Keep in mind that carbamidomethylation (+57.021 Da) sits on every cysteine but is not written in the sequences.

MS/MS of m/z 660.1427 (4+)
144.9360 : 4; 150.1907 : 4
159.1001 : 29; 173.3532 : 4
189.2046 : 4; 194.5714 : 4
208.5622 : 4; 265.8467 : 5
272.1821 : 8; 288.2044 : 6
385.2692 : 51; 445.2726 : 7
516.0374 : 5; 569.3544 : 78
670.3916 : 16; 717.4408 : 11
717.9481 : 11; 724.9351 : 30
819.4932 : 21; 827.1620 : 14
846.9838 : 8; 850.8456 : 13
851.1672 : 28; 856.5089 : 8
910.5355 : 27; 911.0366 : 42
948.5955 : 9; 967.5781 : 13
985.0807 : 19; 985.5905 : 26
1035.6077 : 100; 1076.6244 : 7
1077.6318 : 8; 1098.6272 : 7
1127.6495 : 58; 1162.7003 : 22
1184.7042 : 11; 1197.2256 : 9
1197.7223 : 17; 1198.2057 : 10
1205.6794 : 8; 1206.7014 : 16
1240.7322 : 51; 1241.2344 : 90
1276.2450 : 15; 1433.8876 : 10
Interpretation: AASVVQPQPLVVVKEEKIHSPIIR (secure)
Elemental formula: C120H205N33O33
Theoretical neutral mass: 2636.5378 Da
Error: +1.5 ppm
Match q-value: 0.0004
Protein's organism: Homo sapiens
Order not shown by the fragments: S3-V5, Q6-P7, Q8-V12, V13-K14, E16-K17, I18-H19, S20-P21
Interpreted peaks:
  159.1001 z1
  272.1821 z2
  288.2044 y2
  385.2692 z3
  445.2726 c5
  569.3544 z5
  670.3916 c7
  717.4408 c14^2
  717.9481 c14^2 13C
  819.4932 z7
  827.1620 z22^3
  850.8456 z23^3
  910.5355 c17^2
  911.0366 c17^2 13C
  948.5955 z8+1
  985.0807 z17^2
  985.5905 z17^2 13C
  1035.6077 c19^2
  1076.6244 z9
  1077.6318 z9 13C
  1127.6495 c21^2
  1205.6794 z10
  1206.7014 c12
  1240.7322 c23^2
  1241.2344 c23^2 13C
  1433.8876 c14

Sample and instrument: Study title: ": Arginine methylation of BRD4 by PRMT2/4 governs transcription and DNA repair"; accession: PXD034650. Sample organism: Homo sapiens. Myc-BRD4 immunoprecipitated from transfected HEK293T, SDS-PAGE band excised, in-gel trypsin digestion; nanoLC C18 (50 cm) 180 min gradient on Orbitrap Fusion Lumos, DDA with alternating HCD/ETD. Sample details: strain: HEK293T; material: Myc-BRD4 immunoprecipitate gel band; genotype: overexpression of Myc-BRD4. Proteolytic enzyme: trypsin. Mass spectrometer: Orbitrap Fusion Lumos. Fragmentation method: ETD.